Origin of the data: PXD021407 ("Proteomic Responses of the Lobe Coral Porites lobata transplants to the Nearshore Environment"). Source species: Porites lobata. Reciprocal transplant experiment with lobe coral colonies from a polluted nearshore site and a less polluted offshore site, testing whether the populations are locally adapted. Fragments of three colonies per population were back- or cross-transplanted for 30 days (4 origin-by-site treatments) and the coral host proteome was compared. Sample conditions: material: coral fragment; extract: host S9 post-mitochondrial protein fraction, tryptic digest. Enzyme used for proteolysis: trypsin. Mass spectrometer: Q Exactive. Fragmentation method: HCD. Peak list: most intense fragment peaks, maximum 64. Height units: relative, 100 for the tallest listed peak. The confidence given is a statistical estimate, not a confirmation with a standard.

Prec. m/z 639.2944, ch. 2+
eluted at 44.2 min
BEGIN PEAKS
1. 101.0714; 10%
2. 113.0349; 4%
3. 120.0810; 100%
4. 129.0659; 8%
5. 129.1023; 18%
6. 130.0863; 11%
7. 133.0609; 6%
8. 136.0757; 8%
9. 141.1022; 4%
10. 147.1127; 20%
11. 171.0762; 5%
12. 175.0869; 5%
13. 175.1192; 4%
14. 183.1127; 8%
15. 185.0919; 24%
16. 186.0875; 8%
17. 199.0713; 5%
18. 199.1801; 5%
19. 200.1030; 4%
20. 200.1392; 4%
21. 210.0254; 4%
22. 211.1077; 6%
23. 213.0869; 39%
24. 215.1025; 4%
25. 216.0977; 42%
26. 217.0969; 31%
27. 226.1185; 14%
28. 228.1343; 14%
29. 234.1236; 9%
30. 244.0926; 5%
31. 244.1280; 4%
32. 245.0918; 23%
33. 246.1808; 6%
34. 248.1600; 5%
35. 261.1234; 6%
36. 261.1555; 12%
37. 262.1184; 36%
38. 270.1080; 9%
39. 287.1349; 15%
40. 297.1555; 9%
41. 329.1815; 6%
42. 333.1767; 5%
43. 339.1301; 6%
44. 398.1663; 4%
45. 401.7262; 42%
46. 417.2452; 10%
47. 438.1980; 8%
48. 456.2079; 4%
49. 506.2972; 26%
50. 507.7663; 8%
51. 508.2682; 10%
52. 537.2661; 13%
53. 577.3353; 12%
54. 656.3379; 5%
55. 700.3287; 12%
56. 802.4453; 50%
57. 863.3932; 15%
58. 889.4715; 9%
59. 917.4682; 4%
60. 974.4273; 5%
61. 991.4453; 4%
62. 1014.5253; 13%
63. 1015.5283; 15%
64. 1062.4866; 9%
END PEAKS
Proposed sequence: TNAQYYGFGEK
Match confidence: 99%
Close rivals: none
Mods: none
Mass error: +1.4 ppm
Intensity explained: 40%
Bonds covered: 7 of 10
Protein: Alpha-glucosidase (PLOB_00004535, A0ABN8N9R5)
Residues: 155-165
Observed mass: 1276.574 Da
Specificity: one end was not made by the enzyme
Fragment assignments: 101.0714 [imm. Q] | 120.0810 [imm. F] | 129.1023 [y1-H2O] | 130.0863 [y1-NH3] | 136.0757 [imm. Y] | 147.1127 [y1] | 199.0713 [b2-NH3] | 216.0977 [b2] | 262.1184 [internal GFG] | 270.1080 [b3-NH3] | 287.1349 [b3] | 333.1767 [y3] | 398.1663 [b4-NH3] | 537.2661 [y5] | 700.3287 [y6] | 863.3932 [y7] | 974.4273 [y8-NH3] | 991.4453 [y8] | 1062.4866 [y9]